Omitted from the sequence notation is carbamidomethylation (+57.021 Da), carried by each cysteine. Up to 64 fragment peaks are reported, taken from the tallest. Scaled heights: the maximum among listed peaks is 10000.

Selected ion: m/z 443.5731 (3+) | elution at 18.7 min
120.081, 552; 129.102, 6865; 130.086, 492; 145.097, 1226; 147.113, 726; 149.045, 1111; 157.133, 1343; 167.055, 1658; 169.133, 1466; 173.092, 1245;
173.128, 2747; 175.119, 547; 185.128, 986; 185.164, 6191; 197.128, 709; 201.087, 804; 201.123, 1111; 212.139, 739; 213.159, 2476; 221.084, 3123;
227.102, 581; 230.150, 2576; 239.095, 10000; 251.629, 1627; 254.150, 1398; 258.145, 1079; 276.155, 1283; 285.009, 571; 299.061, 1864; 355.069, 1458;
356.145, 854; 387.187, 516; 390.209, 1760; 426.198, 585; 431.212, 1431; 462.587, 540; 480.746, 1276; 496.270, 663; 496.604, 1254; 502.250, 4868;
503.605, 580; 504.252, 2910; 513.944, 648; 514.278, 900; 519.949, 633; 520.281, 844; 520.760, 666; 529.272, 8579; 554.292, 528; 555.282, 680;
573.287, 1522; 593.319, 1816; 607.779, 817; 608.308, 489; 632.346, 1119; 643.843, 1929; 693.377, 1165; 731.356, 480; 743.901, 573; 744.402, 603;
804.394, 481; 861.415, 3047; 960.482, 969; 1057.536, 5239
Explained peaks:
ion	m/z
y1-H2O	129.10
y1-NH3	130.09
y1	147.11
y4++	251.63
y2-H2O	258.15
y2	276.16
y3-H2O	387.19
y4	502.25
y5-H2O	555.28
y5	573.29
y11++	608.31
y7	731.36
Rank 1: LKELNGTAPEEK (probable, 90%)
Mass error: -0.7 ppm; Matched intensity: 19%; Bond coverage: 6 of 11; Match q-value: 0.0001; Source protein: Phospholipase A-2-activating protein (PLAA, Q9Y263); Observed mass: 1327.697 Da; Order not fixed by the main ion series: K2-N5, G6-T7, P9-E10

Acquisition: Sample origin: Homo sapiens. The proteins underwent trypsin digestion. Mass spectrometer: Orbitrap Fusion Lumos. Fragmentation method: HCD.